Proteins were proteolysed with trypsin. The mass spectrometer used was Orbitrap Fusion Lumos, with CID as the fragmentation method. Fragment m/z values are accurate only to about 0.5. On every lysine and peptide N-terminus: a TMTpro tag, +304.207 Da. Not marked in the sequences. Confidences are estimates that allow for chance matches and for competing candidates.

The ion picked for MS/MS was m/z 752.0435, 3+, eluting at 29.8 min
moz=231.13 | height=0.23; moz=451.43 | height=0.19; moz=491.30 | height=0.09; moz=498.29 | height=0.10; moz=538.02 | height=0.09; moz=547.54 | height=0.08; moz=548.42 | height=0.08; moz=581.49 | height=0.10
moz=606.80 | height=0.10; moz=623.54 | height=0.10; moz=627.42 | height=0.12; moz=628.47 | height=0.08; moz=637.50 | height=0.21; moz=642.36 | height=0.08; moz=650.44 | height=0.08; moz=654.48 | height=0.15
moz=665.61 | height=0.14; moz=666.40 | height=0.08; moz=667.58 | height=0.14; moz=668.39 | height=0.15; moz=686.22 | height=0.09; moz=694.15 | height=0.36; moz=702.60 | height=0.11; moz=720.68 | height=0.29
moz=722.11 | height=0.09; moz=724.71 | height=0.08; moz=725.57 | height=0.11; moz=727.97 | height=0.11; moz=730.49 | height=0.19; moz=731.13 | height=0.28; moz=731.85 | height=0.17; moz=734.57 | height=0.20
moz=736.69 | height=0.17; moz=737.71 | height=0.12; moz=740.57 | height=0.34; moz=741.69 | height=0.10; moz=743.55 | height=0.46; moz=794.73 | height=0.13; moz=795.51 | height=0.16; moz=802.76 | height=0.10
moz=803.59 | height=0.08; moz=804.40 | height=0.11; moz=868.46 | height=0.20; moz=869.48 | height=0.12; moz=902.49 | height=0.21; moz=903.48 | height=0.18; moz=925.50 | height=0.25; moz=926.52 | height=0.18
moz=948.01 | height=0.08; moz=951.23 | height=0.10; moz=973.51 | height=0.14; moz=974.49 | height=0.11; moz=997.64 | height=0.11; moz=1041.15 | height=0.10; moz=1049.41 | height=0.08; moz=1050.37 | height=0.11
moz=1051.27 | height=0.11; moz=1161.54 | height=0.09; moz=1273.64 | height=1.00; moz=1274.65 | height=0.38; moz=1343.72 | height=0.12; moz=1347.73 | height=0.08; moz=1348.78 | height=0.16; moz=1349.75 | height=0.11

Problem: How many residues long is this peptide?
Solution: The peptide is 17 residues long.

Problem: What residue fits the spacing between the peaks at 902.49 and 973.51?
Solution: The residue mass of alanine (A) is 71.04, which matches the gap of 71.02.

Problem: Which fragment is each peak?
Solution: 498.29: y4; 627.42: y5 +E; 902.49: y7 +FQ; 973.51: y8 +A; 538.02: y9^2+ +T; 1161.54: y10 +S; 581.49: y10^2+; 665.61: y12^2+ +PA; 694.15: y13^2+ +G; 491.30: b1 +W; 654.48: b2 +Y; 868.46: b4 +VD; 925.50: b5 +G; 869.48: b4 M+1; 926.52: b5 M+1; 974.49: y8 M+1

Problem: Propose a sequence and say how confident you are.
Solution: WYVDGPASTAFQEHVSR [confident]

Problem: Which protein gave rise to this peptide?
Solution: Lanosterol synthase (LSS, P48449), residues 348 to 364.

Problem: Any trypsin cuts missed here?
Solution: Zero missed sites.

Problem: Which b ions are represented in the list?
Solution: b1, b2, b4 and b5.

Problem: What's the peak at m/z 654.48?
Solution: The annotation at m/z 654.48 is b2, which stands for the first 2 residues (WY), charge 1+.